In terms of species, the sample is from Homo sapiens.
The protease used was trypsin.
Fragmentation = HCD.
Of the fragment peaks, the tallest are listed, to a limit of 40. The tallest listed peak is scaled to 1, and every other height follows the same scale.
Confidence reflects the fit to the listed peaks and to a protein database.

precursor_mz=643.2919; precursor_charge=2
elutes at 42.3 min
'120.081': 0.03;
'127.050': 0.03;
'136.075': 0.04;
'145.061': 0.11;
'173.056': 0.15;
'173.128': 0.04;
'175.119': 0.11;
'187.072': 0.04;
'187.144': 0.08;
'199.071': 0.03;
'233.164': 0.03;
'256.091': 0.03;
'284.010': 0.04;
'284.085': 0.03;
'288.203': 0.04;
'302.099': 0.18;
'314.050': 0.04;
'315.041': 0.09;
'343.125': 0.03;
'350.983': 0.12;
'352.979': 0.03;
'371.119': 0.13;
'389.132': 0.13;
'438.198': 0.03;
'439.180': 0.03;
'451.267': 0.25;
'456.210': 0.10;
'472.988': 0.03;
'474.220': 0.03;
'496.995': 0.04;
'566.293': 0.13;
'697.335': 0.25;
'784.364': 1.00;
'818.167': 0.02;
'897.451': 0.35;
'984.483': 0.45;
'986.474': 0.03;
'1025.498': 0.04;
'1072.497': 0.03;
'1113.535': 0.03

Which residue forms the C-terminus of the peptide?
That is arginine (R).

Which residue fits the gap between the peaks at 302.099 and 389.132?
The gap amounts to 87.033; the matching residue is serine (S) at residue mass 87.032.

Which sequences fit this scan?
1) N[+0.9840]GESLSMDYIR, 99%

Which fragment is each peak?
136.075 imm. Y, 145.061 a2, 173.056 b2, 175.119 y1, 187.072 internal GE, 284.085 b3-H2O, 288.203 y2, 302.099 b3, 371.119 b4-H2O, 389.132 b4, 451.267 y3, 566.293 y4, 697.335 y5, 784.364 y6, 897.451 y7, 984.483 y8, 1113.535 y9

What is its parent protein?
Intermembrane lipid transfer protein VPS13A (VPS13A, Q96RL7), residues 1911 to 1921.

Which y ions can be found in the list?
y1, y2, y3, y4, y5, y6, y7, y8 and y9.